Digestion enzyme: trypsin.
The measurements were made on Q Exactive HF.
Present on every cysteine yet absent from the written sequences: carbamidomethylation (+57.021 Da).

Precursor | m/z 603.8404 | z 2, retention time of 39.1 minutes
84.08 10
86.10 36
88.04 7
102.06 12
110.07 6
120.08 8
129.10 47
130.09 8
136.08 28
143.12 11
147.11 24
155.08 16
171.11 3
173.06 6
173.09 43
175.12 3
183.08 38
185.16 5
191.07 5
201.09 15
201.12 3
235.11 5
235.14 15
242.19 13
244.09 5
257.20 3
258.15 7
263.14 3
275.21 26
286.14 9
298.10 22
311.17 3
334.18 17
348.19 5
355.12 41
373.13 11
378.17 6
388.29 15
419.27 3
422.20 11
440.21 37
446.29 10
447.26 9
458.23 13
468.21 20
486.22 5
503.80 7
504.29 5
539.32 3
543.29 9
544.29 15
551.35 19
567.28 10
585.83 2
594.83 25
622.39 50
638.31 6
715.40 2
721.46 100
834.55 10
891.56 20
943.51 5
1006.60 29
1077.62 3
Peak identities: 147.11 y1+, 275.21 y2+, 388.29 y3+, 551.35 y4+, 622.39 y5+, 721.46 y6+, 834.55 y7+, 891.56 y8+, 446.29 y8++, 1006.60 y9+, 503.80 y9++, 539.32 y10++, 201.09 b2+, 373.13 b4+, 486.22 b5+, 129.10 y1-H2O+, 130.09 y1-NH3+, 257.20 y2-H2O+, 183.08 b2-H2O+, 298.10 b3-H2O+, 355.12 b4-H2O+, 468.21 b5-H2O+, 567.28 b6-H2O+, 638.31 b7-H2O+, 102.06 a1+, 173.09 a2+, 458.23 a5+, 594.83 p-H2O++, 143.12 int(GI-CO), 171.11 int(GI), 173.06 int(DG), 235.11 int(AY), 242.19 int(LK), 244.09 int(ADG), 286.14 int(DGI), 334.18 int(VAY), 348.19 int(AYL), 447.26 int(IVAY), 84.08 imm(K-NH3), 86.10 imm(L/I), 88.04 imm(D), 136.08 imm(Y)
Possible peptides:
1. EADGIVAYLKK: 0.50
2. EADGIVAYIKK: 0.50
Leucine and isoleucine cannot be told apart here.
Observed mass: 1205.666 Da